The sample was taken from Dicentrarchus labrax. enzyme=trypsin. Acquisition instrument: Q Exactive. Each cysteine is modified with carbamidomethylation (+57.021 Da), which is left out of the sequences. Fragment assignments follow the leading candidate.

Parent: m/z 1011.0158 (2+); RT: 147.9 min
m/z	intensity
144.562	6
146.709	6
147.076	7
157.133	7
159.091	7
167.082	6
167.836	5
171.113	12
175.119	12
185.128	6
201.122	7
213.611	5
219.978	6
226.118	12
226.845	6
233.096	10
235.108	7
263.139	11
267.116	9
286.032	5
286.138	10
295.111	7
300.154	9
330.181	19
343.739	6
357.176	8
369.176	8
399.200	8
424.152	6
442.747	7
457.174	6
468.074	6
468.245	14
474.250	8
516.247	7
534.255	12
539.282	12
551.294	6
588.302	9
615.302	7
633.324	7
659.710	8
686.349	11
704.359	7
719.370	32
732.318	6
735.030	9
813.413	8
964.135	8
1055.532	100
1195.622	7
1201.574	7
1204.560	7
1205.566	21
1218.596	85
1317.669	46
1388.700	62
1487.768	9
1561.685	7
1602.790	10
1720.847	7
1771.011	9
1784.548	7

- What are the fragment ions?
  175.119 (y1 +R), 1055.532 (y8), 1218.596 (y9 +Y), 1317.669 (y10 +V), 1388.700 (y11 +A), 1487.768 (y12 +V), 1602.790 (y13 +D), 235.108 (b2 +FS), 534.255 (b5 +LAD), 633.324 (b6 +V), 704.359 (b7 +A), 1201.574 (y9-NH3), 330.181 (b3-H2O), 516.247 (b5-H2O), 686.349 (b7-H2O), 157.133 (int(LA-CO)), 171.113 (int(VA)), 185.128 (int(LA)), 201.122 (int(SL)), 263.139 (int(VY)), 286.138 (int(ADV)), 300.154 (int(LAD)), 357.176 (int(ADVA))

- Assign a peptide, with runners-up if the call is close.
  FSLADVAVYPSICYLFR - very high

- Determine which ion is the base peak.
  m/z 1055.532 is y8: the last 8 residues (PSICYLFR), charge 1+.

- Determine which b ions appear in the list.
  b2, b5, b6 and b7.